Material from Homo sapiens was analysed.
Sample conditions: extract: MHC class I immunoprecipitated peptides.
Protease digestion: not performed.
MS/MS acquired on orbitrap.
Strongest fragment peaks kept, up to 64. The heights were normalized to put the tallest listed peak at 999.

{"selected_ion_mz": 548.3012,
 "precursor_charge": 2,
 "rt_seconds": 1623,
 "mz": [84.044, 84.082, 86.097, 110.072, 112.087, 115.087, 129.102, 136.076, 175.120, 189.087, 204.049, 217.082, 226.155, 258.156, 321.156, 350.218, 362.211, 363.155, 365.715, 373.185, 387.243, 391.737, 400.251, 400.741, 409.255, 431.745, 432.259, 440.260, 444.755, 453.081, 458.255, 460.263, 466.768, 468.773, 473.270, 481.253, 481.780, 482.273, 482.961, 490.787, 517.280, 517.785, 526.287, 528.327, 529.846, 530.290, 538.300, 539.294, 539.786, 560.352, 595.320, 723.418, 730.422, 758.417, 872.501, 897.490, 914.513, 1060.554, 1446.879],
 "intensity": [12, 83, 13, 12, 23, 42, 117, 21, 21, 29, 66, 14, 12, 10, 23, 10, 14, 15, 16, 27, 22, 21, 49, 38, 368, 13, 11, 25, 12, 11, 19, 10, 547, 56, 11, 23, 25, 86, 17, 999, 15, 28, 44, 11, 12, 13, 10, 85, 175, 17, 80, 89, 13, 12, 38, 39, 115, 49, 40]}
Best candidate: DTRKGTVRY
Probability correct: 99%
Close rivals: none
Mods: none
Chemical formula: C46H78N16O15
Calculated mass: 1094.5833 Da
Precursor error: +4.2 ppm
Bonds covered: 7 of 8
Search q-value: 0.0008
Protein match: Nuclear protein localization protein 4 homolog (NPLOC4, Q8TAT6)
Location: 319-327
Taxon: Homo sapiens
Order not fixed by the main ion series: T6-V7
Ions assigned:
84.082,imm. K-NH3
112.087,imm. R-NH3
136.076,imm. Y
189.087,a2
217.082,b2
258.156,int. TR
321.156,y2-NH3
362.211,y6²⁺
373.185,b3
431.745,y7-NH3²⁺
440.260,y7²⁺
481.780,y8-H2O²⁺
482.273,y8-NH3²⁺
490.787,y8²⁺
538.300,y4
539.294,p-H2O²⁺
539.786,p-NH3²⁺
595.320,y5
723.418,y6
730.422,a7
758.417,b7
897.490,b8-NH3
914.513,b8